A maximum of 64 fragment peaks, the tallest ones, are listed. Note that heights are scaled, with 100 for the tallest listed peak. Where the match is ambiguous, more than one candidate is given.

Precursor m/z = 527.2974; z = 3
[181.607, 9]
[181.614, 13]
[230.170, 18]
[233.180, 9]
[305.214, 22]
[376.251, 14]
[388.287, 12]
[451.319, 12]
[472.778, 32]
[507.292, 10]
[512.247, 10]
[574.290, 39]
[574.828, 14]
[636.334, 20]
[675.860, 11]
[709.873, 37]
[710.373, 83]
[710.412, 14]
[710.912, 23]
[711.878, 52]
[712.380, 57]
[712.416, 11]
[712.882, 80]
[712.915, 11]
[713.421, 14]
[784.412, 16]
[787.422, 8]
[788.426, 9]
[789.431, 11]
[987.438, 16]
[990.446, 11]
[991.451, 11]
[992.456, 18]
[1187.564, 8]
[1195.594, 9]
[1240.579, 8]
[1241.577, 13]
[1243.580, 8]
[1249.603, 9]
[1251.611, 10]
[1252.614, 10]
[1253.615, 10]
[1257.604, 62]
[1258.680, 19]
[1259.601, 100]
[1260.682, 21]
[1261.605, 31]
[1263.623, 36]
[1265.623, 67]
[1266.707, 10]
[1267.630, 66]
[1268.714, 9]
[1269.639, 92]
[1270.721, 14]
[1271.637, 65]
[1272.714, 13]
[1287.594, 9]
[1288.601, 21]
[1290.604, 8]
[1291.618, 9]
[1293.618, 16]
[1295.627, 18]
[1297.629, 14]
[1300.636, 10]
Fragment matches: none made
Candidate: no reliable match

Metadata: In terms of species, the sample is from Homo sapiens. The study asks why Merkel cell carcinoma cells are sensitive to PRMT5 inhibition. Cells were treated with a PRMT5 inhibitor for 4, 8 or 12 days and profiled by multiplexed TMT proteomics, alongside CRISPR screening and transcriptome analysis of detained intron splicing. Sample conditions: material: Merkel cell carcinoma cells. Proteins were subjected to digestion with trypsin. The mass spectrometer used was Orbitrap Eclipse, with HCD as the fragmentation method.